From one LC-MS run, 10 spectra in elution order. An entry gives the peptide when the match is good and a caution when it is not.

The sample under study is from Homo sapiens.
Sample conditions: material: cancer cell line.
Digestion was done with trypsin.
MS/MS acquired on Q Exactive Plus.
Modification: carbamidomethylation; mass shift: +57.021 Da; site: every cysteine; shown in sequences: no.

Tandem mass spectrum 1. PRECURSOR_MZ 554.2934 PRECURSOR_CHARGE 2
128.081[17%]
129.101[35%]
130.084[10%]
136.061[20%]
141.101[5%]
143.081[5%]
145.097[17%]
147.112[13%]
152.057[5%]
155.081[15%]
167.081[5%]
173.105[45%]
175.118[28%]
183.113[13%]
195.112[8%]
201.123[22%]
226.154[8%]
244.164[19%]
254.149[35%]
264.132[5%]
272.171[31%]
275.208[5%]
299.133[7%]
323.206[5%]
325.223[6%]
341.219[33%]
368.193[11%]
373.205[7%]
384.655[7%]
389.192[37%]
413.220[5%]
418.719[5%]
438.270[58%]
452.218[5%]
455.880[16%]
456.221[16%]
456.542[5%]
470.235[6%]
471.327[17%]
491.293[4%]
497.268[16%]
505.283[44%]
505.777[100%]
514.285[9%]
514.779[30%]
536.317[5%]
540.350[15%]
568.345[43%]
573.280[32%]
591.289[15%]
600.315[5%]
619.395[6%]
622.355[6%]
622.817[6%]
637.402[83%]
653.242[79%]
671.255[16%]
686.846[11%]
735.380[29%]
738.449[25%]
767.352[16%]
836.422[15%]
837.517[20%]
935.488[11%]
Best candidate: unknown

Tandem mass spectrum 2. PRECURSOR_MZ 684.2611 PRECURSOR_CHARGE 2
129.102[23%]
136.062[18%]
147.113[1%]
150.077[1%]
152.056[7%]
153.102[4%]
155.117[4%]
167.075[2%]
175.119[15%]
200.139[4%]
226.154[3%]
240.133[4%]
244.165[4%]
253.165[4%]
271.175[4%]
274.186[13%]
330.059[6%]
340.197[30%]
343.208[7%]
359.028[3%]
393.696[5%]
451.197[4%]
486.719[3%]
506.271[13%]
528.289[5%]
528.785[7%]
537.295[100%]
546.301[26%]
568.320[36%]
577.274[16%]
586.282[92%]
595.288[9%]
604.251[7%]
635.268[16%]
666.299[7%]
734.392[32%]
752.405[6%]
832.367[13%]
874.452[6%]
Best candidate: unidentified

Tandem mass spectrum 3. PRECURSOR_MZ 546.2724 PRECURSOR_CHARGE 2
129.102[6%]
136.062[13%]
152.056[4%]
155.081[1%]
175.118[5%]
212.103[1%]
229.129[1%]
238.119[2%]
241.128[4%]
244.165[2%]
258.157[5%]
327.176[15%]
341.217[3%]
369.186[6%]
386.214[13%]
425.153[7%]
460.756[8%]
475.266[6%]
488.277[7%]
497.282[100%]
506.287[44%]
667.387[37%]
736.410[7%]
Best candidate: TRS(ph)PALPGGR - good, 90%
Theoretical neutral mass: 1090.5285 Da
Matched intensity: 68%
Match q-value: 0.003
Taxon: Homo sapiens
Explained peaks:
- PG internal, 155.081
- y1, 175.118
- PGG internal, 212.103
- b2-NH3, 241.128
- b2, 258.157
- b3-H3PO4, 327.176
- y4-NH3, 369.186
- y4, 386.214
- b3, 425.153
- parent-H3PO4^2+, 497.282
- y7, 667.387
- y8-H3PO4, 736.410

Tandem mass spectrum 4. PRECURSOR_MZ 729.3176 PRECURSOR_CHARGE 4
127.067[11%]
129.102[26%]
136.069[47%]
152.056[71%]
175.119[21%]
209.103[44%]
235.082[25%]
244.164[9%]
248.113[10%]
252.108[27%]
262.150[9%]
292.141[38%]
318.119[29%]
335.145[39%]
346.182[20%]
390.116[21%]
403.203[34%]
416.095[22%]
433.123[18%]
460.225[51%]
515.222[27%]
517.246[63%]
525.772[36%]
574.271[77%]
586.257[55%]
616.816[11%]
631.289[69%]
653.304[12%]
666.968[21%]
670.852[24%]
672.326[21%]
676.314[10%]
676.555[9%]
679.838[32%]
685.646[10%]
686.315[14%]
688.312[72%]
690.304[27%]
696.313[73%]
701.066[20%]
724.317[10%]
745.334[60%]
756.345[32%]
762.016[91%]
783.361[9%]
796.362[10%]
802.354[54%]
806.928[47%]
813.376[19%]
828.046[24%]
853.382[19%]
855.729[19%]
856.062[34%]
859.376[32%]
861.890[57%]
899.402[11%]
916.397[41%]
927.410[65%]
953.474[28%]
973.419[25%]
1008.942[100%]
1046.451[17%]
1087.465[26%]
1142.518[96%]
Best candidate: none found

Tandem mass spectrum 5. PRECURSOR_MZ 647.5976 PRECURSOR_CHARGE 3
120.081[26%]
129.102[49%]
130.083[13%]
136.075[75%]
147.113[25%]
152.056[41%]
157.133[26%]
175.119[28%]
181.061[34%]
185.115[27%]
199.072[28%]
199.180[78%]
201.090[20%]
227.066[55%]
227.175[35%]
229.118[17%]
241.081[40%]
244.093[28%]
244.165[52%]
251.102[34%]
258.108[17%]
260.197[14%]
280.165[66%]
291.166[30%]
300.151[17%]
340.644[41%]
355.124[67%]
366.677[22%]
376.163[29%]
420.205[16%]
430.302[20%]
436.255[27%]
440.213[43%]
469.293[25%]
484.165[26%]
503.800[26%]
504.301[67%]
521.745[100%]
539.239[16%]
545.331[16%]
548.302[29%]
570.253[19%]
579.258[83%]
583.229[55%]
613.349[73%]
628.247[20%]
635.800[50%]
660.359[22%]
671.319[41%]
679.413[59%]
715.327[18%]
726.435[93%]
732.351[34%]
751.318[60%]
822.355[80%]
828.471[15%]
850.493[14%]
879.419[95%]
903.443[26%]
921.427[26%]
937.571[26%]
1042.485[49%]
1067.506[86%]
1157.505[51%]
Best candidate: not identified

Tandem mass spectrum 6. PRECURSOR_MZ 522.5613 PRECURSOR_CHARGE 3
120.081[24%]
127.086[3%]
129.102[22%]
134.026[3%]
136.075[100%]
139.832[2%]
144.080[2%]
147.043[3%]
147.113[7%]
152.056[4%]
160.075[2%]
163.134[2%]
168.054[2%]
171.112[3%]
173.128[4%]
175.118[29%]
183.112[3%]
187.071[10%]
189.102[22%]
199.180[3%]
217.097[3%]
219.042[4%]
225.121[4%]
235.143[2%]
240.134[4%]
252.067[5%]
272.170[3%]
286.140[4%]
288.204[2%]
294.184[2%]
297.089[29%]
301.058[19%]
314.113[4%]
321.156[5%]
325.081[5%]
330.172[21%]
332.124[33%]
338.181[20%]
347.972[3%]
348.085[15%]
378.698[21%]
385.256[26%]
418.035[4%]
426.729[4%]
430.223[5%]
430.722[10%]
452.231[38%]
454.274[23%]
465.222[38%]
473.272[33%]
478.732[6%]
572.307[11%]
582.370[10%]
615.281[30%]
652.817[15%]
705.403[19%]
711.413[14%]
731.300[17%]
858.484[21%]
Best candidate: not identified

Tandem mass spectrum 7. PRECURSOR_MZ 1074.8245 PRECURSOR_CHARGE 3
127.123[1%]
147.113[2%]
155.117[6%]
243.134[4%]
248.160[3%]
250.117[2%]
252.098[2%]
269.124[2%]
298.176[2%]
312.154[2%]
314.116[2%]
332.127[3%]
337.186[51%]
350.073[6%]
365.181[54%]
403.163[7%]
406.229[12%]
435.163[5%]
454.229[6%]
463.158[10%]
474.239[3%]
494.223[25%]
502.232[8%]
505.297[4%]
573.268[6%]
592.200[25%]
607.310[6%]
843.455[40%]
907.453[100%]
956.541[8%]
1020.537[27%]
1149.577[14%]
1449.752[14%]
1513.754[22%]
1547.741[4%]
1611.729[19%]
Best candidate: unidentified

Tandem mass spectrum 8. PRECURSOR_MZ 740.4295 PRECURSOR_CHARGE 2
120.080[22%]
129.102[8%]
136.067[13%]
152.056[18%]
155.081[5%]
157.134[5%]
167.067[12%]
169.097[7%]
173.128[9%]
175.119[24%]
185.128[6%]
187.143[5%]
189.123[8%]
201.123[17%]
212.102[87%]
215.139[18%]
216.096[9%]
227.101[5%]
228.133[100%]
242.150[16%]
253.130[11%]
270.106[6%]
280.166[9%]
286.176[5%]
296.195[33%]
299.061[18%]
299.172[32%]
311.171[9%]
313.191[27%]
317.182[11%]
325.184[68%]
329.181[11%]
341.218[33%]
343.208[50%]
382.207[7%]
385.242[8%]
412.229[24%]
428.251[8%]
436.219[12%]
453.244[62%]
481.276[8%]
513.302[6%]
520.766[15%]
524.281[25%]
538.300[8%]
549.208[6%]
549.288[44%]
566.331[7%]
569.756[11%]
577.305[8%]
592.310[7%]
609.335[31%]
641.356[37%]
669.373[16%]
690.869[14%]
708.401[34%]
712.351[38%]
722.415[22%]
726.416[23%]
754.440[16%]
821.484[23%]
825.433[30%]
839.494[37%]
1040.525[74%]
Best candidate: unassigned

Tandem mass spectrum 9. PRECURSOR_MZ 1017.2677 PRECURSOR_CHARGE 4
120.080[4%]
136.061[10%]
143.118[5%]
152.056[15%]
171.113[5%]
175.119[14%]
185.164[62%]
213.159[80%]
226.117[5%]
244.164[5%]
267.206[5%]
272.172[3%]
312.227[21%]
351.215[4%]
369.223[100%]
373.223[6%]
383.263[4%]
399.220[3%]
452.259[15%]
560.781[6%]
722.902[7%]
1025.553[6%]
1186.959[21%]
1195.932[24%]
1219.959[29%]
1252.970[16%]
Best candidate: IVVAGNNEDVSFSRPADLDLIQST(ph)PFKPLALKT(ph)PPR - speculative, 20% or IVVAGNNEDVS(ph)FSRPADLDLIQSTPFKPLALKT(ph)PPR - speculative, 15% or IVVAGNNEDVSFS(ph)RPADLDLIQSTPFKPLALKT(ph)PPR - speculative, 15% or IVVAGNNEDVSFSRPADLDLIQS(ph)TPFKPLALKT(ph)PPR - speculative, 10%
The peaks do not settle the modification site.
Explained peaks (best match):
- imm. F, 120.080
- VA-CO internal, 143.118
- VA internal, 171.113
- y1, 175.119
- a2, 185.164
- b2, 213.159
- y2, 272.172
- b3, 312.227
- y3-H2O, 351.215
- y3, 369.223
- PFK internal, 373.223
- b4, 383.263
- y4-H3PO4, 452.259
- y12^2+, 722.902

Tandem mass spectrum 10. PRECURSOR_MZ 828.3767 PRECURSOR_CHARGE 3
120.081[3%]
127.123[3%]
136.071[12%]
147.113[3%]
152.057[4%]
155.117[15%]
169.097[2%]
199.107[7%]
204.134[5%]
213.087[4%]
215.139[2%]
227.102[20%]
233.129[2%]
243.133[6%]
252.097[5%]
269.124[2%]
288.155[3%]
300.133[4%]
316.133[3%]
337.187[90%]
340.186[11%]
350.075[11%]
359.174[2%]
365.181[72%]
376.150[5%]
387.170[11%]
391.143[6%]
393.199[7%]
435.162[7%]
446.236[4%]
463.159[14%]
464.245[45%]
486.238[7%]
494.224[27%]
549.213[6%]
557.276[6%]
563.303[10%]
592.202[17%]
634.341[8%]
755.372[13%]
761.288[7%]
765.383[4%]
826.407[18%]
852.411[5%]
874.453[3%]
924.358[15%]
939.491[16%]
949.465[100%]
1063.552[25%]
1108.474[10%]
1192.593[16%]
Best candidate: no confident match